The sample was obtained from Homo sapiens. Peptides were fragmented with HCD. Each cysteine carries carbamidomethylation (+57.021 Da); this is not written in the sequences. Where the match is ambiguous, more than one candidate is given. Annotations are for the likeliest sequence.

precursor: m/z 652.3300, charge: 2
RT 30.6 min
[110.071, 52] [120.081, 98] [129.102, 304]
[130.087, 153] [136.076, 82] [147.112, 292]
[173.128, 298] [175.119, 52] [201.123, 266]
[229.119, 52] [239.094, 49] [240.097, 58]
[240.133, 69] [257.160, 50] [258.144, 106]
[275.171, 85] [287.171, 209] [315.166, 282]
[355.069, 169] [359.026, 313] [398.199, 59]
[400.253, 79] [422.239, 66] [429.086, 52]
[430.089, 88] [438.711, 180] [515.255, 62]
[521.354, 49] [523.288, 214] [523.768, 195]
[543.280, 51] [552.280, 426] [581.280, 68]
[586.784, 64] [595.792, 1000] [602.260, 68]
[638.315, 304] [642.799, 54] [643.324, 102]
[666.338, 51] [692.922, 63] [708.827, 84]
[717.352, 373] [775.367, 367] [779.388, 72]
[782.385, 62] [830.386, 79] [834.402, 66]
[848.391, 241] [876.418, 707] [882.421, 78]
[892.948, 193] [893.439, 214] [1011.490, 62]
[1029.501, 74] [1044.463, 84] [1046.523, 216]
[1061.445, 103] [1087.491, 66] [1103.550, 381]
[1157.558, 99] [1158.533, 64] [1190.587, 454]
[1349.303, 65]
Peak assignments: 147.112 y1 +K | 275.171 y2 +Q | 422.239 y3 +F | 523.288 y4 +T | 638.315 y5 +D | 775.367 y6 +H | 876.418 y7 +T | 438.711 y7^2 | 1046.523 y9 +GI | 523.768 y9^2 | 1103.550 y10 +G | 552.280 y10^2 | 1190.587 y11 +S | 595.792 y11^2 | 201.123 b2 +IS | 258.144 b3 +G | 315.166 b4 +G | 882.421 b9 | 1029.501 b10 +F | 515.255 b10^2 | 1157.558 b11 +Q | 129.102 y1-18 | 130.087 y1-17 | 257.160 y2-18 | 543.280 y10-18^2 | 586.784 y11-18^2 | 240.133 b3-18 | 1011.490 b10-18 | 173.128 a2 | 287.171 a4 | 643.324 precursor-18^2 | 110.071 imm(H) | 120.081 imm(F)
Possible peptides:
* ISGGITHDTFQK [probable]
PTMs: none | Calculated mass: 1302.6568 Da | Mass error: -8.7 ppm | Explained intensity: 70% | Protein: Kelch-like protein 13 (KLHL13, Q9P2N7) | Neutral mass: 1302.645 Da